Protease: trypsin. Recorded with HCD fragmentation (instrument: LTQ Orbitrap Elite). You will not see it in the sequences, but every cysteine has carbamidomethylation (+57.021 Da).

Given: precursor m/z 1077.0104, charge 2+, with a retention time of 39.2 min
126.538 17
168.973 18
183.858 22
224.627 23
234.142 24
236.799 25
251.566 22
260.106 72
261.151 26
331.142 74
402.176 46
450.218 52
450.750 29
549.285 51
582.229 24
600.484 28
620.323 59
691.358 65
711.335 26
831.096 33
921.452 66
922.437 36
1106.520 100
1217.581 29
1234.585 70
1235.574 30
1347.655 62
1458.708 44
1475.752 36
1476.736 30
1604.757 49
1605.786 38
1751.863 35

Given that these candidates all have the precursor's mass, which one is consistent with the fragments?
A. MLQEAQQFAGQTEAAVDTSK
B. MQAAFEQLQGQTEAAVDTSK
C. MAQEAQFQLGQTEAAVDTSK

Option B. Matched b and y ions per candidate: 8 for A, 15 for B and 10 for C.

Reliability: 99%
What each peak is: 1106.520 [y11] | 331.142 [b3] | 260.106 [b2] | 1234.585 [y12] | 921.452 [y9] | 691.358 [y7] | 1347.655 [y13] | 620.323 [y6] | 450.218 [y4] | 549.285 [y5] | 1604.757 [b15] | 402.176 [b4] | 1458.708 [y14-NH3] | 1475.752 [y14] | 1751.863 [y16] | 1217.581 [y12-NH3] | 234.142 [y2]